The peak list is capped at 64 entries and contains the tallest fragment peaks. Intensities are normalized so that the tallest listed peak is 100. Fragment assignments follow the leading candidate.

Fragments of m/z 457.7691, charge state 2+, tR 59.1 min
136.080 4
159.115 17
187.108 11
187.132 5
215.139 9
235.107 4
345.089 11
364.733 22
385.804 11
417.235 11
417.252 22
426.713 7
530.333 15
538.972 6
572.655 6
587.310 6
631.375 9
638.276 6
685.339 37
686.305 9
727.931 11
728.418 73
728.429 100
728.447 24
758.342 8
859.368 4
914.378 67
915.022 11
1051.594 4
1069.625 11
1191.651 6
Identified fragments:
* 417.252 = y3
* 530.333 = y4
* 631.375 = y5
* 728.429 = y6
* 187.108 = b2
* 159.115 = a2
Potential peptides:
1) SVPTILER 0.99
PTMs: none
Chemical formula: C40H71N11O13
Monoisotopic mass: 913.5233 Da
Precursor mass error: +0.4 ppm
Share of listed intensity explained: 32%
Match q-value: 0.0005
Source protein: RAP1B member of RAS oncogene family (D915_000631, A0A4E0RNM1)
Protein's organism: Fasciola hepatica
Observed mass: 913.524 Da

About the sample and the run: This sample is of Fasciola hepatica origin. The study characterises the protein cargo of extracellular vesicles released in vitro by adult Fasciola hepatica and isolated by a gravity flow dialysis method, comparing it with vesicles from differential centrifugation, and tests their immunomodulatory effects on murine dendritic cells. The deposited data are a shotgun proteomics identification of the gravity-flow vesicles. The sample: material: extracellular vesicles from excretory-secretory products; time: adult stage, 5 h culture; extract: gravity flow dialysis isolation. Digest: trypsin.